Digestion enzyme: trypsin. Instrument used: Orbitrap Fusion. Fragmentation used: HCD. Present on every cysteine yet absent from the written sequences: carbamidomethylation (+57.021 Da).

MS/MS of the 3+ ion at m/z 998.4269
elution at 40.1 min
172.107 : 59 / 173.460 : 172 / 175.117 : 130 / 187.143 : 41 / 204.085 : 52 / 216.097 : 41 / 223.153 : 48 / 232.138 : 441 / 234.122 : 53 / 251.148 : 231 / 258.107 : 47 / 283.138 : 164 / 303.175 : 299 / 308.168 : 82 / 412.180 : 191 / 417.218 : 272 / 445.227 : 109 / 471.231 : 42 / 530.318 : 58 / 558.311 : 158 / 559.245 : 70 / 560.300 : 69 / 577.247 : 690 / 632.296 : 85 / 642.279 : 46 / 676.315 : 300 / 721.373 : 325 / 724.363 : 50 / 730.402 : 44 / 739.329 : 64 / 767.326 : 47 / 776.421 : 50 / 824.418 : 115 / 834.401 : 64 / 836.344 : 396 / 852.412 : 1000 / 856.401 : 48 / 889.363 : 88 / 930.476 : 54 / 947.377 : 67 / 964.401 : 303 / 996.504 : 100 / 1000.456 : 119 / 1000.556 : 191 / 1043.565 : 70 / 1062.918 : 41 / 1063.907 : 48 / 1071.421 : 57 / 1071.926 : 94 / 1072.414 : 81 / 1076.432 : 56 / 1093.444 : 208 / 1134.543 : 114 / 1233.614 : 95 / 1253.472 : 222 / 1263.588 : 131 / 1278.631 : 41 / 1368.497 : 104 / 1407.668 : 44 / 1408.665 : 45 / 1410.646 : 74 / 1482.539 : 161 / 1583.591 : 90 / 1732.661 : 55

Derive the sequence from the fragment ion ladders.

The precursor m/z of 998.4269 at charge 3+ translates to a neutral mass of 2992.259 Da.

Beginning at water plus a proton (19.018), read the y ions from the C-terminus:
y1 175.117: +156.099 = R
y2 232.138: +57.021 = G
y3 303.175: +71.037 = A
y4 417.218: +114.043 = N
y5 577.247: +160.029 = C(+57.02)
y6 676.315: +99.068 = V
y7 836.344: +160.029 = C(+57.02)
y8 964.401: +128.057 = Q
y9 1093.444: +129.043 = E
y10 1253.472: +160.028 = C(+57.02)
y11 1368.497: +115.025 = D
y12 1482.539: +114.042 = N
y13 1583.591: +101.052 = T
Spacing between the final y ion and MH+: 1409.68 = a stretch of undetermined residues

b series read N-terminus first; origin at a proton (1.007):
b2 251.148: +250.141 = a gap that could be H + L/I
b3 308.168: +57.020 = G
b4 445.227: +137.059 = H
b5 558.311: +113.084 = L/I
b6 721.373: +163.062 = Y
b7 852.412: +131.039 = M
b? 1134.543: +282.131 = a stretch of undetermined residues
b? 1263.588: +129.045 = E
b? 1410.646: +147.058 = F

The steps fix [gap 250.141]GHLYM[gap 282.131]EFTNDCEQCVCNAGR, where a mass stands for residues that they leave open. Each L may be isoleucine.

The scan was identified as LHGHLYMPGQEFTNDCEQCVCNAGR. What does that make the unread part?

LH accounts for the 250.141 gap (calc. 250.143).
PGQ accounts for the 282.131 gap (calc. 282.133).
The peptide's calculated mass is 2992.247 Da.

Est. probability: 99%
Peak labels: 852.412 b(7)+ | 577.247 y(5)+ | 232.138 y(2)+ | 836.344 y(7)+ | 721.373 b(6)+ | 964.401 y(8)+ | 676.315 y(6)+ | 303.175 y(3)+ | 417.218 y(4)+ | 251.148 b(2)+ | 1253.472 y(10)+ | 1093.444 y(9)+ | 412.180 internal PGQE | 283.138 internal PGQ | 1482.539 y(12)+ | 558.311 b(5)+ | 1263.588 b(11)+ | 175.117 y(1)+ | 824.418 a(7)+ | 1134.543 b(10)+ | 445.227 b(4)+ | 1368.497 y(11)+ | 1071.926 y(18)++ iso1 | 1583.591 y(13)+ | 632.296 b(11)++ | 308.168 b(3)+ | 1410.646 b(12)+ | 559.245 internal PGQEF | 947.377 y(8)-NH3+ | 834.401 b(7)-H2O+ | 530.318 a(5)+ | 1071.421 y(18)++ | 223.153 a(2)+ | 258.107 internal QE | 471.231 internal GHLY | 216.097 internal TN